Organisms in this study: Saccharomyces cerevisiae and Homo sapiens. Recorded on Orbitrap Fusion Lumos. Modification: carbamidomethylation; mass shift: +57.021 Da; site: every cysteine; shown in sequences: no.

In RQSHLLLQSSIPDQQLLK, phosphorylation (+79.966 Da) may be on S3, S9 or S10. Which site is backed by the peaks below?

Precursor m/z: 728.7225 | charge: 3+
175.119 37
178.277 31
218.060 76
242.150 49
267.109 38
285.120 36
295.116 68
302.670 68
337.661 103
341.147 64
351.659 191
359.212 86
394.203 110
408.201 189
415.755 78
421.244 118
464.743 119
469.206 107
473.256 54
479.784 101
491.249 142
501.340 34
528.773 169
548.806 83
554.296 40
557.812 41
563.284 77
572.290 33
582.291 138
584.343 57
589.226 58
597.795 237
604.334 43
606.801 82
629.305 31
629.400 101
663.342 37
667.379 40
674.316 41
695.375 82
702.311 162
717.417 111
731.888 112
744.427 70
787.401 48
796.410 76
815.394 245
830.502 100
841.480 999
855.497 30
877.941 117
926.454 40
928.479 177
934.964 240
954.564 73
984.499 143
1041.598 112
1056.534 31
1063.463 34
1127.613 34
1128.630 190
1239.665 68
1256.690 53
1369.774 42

A fit to b5²⁺ at 351.659, b6 at 815.394 and y10 at 1128.630 is obtained with S3 and not with S9. A modification at S3 accounts for b5²⁺ at 351.659, b6 at 815.394 and y10 at 1128.630, whereas one at S10 does not. S3 is the site: RQS[+79.9663]HLLLQSSIPDQQLLK.

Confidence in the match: almost certain, 99%
Ion assignments: 841.480 y7 | 815.394 b6 | 351.659 b5²⁺ | 1128.630 y10 | 408.201 b6²⁺ | 928.479 b7 | 528.773 b8²⁺ | 702.311 b5 | 491.249 b4-H3PO4 | 582.291 int. PDQQL | 464.743 b7²⁺ | 421.244 y7²⁺ | 1041.598 y9 | 717.417 b6-H3PO4 | 469.206 int. PDQQ | 479.784 b8-H3PO4²⁺ | 629.400 y5 | 830.502 b7-H3PO4 | 359.212 b6-H3PO4²⁺ | 606.801 b10-H2O²⁺ | 695.375 int. PDQQLL | 415.755 b7-H3PO4²⁺ | 563.284 b9-H2O²⁺ | 954.564 y8 | 744.427 y6 | 302.670 b5-H3PO4²⁺ | 1239.665 y11-NH3 | 295.116 b4²⁺ | 341.147 int. PDQ | 589.226 b4 | 1256.690 y11 | 242.150 int. LQ | 787.401 a6 | 604.334 b5-H3PO4 | 1369.774 y12 | 674.316 a5 | 663.342 b11-H2O²⁺ | 501.340 y4 | 572.290 b9²⁺ | 1056.534 b8